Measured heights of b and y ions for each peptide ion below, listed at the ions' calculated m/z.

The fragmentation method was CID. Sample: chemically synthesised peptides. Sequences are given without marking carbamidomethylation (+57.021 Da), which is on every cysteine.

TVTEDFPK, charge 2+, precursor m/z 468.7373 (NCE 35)
peak(147.113, 1) <y1>
peak(201.123, 237) <b2>
peak(244.166, 14) <y2>
peak(302.171, 15) <b3>
peak(368.679, 34) <y6^2>
peak(391.234, 22) <y3>
peak(418.213, 4) <y7^2>
peak(431.214, 5) <b4>
peak(506.261, 14) <y4>
peak(546.241, 14) <b5>
peak(635.304, 39) <y5>
peak(693.309, 9) <b6>
peak(736.351, 999) <y6>
peak(790.362, 4) <b7>
peak(835.420, 4) <y7>

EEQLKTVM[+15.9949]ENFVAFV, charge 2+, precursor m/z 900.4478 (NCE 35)
peak(259.092, 3) <b2>
peak(265.155, 38) <y2>
peak(336.192, 53) <y3>
peak(387.151, 27) <b3>
peak(435.260, 35) <y4>
peak(488.244, 4) <b8^2>
peak(500.235, 52) <b4>
peak(582.329, 33) <y5>
peak(609.787, 47) <b10^2>
peak(628.330, 123) <b5>
peak(650.834, 16) <y11^2>
peak(683.321, 316) <b11^2>
peak(696.372, 67) <y6>
peak(707.376, 5) <y12^2>
peak(729.378, 31) <b6>
peak(732.856, 298) <b12^2>
peak(768.374, 813) <b13^2>
peak(771.405, 34) <y13^2>
peak(825.414, 245) <y7>
peak(828.446, 225) <b7>
peak(835.927, 7) <y14^2>
peak(841.908, 999) <b14^2>
peak(972.450, 54) <y8>
peak(975.482, 116) <b8>
peak(1071.518, 15) <y9>
peak(1104.524, 102) <b9>
peak(1172.566, 37) <y10>
peak(1218.567, 88) <b10>
peak(1300.661, 35) <y11>
peak(1365.635, 120) <b11>
peak(1413.745, 13) <y12>
peak(1464.704, 255) <b12>
peak(1535.741, 132) <b13>

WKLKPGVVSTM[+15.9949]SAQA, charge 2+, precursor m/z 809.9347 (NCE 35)
peak(289.151, 10) <y3>
peak(315.182, 213) <b2>
peak(376.183, 32) <y4>
peak(405.255, 10) <b7^2>
peak(428.266, 337) <b3>
peak(498.305, 7) <b9^2>
peak(523.218, 40) <y5>
peak(556.361, 309) <b4>
peak(596.306, 20) <y12^2>
peak(622.347, 108) <b11^2>
peak(624.266, 87) <y6>
peak(653.413, 31) <b5>
peak(665.863, 73) <b12^2>
peak(701.382, 697) <b13^2>
peak(710.435, 191) <b6>
peak(711.298, 188) <y7>
peak(716.895, 152) <y14^2>
peak(765.411, 999) <b14^2>
peak(810.366, 4) <y8>
peak(908.572, 480) <b8>
peak(909.435, 202) <y9>
peak(966.456, 26) <y10>
peak(995.604, 91) <b9>
peak(1063.509, 979) <y11>
peak(1096.651, 63) <b10>
peak(1191.604, 192) <y12>
peak(1243.687, 132) <b11>
peak(1304.688, 224) <y13>
peak(1330.719, 37) <b12>
peak(1401.756, 213) <b13>
peak(1432.783, 3) <y14>